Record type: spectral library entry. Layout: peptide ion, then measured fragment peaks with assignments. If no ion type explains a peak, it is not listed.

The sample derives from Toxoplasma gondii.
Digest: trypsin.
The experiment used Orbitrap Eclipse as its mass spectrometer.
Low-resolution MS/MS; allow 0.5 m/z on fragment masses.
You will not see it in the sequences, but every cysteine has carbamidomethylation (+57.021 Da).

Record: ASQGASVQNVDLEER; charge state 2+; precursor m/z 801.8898
[131.09, 62](a2) [141.04, 76](b2-18) [158.09, 51](y1-17) [159.18, 82](b2) [175.12, 175](y1) [269.17, 162](b3-18) [287.24, 91](b3) [304.20, 210](y2) [326.16, 114](b4-18) [344.23, 223](b4)
[387.23, 71](a5) [397.27, 88](b5-18) [398.27, 102](b5-17) [415.27, 107](b5) [433.26, 167](y3) [484.24, 87](b6-18) [502.27, 71](b6) [546.34, 388](y4) [547.42, 60](y4 13C) [583.34, 131](b7-18)
[601.43, 40](b7) [661.39, 426](y5) [662.36, 125](y5 13C) [713.88, 108](y13-18^2) [760.52, 235](y6) [761.55, 74](y6 13C) [792.98, 65](precursor-18^2) [857.48, 61](y7-17) [874.50, 490](y7) [875.47, 168](y7 13C)
[984.59, 127](y8-18) [985.57, 327](y8-17) [986.53, 80](y8-17 13C) [1002.58, 791](y8) [1003.60, 351](y8 13C) [1101.65, 432](y9) [1102.63, 201](y9 13C) [1171.70, 78](y10-17) [1188.68, 1000](y10) [1189.69, 494](y10 13C)
[1259.69, 206](y11) [1260.64, 158](y11 13C) [1316.74, 592](y12) [1317.76, 391](y12 13C) [1427.78, 40](y13-17)
Reliability: 99%

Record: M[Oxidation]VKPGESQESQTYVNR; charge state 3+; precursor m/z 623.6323
[136.10, 170](imm(Y)) [175.13, 223](y1) [219.16, 325](a2) [247.11, 148](b2) [265.21, 130](b5^2) [289.22, 207](y2) [371.30, 109](y3-17) [373.24, 274](b7^2) [375.21, 133](b3) [388.28, 321](y3)
[428.40, 352](b8-18^2) [437.35, 245](b8^2) [551.46, 383](y4) [552.41, 165](y4 13C) [606.47, 304](y10^2) [652.44, 1000](y5) [653.39, 243](y5 13C) [658.36, 137](b6) [745.39, 147](b7) [762.47, 256](y6-18)
[780.57, 427](y6) [781.54, 225](y6 13C) [849.53, 171](y7-18) [867.54, 746](y7) [868.54, 417](y7 13C) [873.52, 116](b8) [979.53, 122](y8-17) [996.55, 339](y8) [997.56, 197](y8 13C) [1002.56, 110](b9)
Reliability: 99%

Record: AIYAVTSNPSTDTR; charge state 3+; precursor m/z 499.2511
[136.09, 701](imm(Y)) [157.18, 1000](a2 or y1-18) [185.18, 376](b2) [276.20, 769](y2) [338.82, 435](y6^2) [348.31, 171](b3) [401.24, 99](b4-18) [419.30, 212](b4) [492.30, 271](y4) [579.34, 345](y5)
[580.29, 93](y5 13C) [658.36, 242](y6-18) [676.43, 727](y6) [677.42, 298](y6 13C) [790.46, 130](y7) [877.55, 163](y8) [978.59, 176](y9)
Reliability: 99%